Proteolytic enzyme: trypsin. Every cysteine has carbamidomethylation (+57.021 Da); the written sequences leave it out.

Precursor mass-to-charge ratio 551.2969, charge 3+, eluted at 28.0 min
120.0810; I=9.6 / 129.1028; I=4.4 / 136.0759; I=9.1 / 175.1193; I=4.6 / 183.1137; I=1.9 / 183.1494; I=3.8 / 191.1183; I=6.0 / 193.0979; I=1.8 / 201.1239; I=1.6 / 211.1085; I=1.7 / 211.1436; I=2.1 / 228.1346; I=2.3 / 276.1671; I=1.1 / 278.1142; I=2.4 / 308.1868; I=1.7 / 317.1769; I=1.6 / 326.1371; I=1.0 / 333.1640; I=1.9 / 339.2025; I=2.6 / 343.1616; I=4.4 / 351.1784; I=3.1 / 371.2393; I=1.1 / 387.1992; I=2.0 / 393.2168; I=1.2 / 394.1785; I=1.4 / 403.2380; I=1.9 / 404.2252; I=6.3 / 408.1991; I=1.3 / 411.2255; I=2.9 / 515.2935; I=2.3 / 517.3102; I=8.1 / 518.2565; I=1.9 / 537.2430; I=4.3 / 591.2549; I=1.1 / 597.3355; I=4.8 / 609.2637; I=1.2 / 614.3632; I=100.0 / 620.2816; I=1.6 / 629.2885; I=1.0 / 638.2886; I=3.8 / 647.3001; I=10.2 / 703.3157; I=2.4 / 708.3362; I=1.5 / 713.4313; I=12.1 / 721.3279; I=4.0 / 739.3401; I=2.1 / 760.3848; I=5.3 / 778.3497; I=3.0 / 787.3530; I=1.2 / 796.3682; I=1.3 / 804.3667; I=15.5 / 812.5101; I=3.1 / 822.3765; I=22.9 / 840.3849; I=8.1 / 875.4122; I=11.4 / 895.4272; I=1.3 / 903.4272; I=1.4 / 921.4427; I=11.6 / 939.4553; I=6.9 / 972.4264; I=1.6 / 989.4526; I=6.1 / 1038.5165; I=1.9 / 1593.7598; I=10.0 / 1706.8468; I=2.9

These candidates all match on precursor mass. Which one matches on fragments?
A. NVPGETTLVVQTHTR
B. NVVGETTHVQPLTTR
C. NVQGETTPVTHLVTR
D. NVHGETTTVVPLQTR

NVHGETTTVVPLQTR, option D.

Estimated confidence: 99%
Peak annotations: 614.3632 is y5 | 822.3765 is b8-H2O | 713.4313 is y6 | 921.4427 is b9-H2O | 840.3849 is b8 | 517.3102 is y4 | 939.4553 is b9 | 404.2252 is y3 | 597.3355 is y5-NH3 | 175.1193 is y1 | 537.2430 is b5 | 721.3279 is b7-H2O | 183.1494 is PL-CO internal | 638.2886 is b6 | 351.1784 is b3 | 339.2025 is PLQ internal | 211.1436 is PL internal | 739.3401 is b7 | 387.1992 is y3-NH3 | 183.1137 is TV-H2O internal | 333.1640 is b3-H2O | 1038.5165 is b10 | 620.2816 is b6-H2O | 201.1239 is TV internal | 408.1991 is b4 | 276.1671 is y2
Apparently also in the isolation window: LNDIEDVER [z=2] - 228.1346 is b2 | 343.1616 is b3 | 518.2565 is y4 | 647.3001 is y5 | 760.3848 is y6 | 875.4122 is y7 | 989.4526 is y8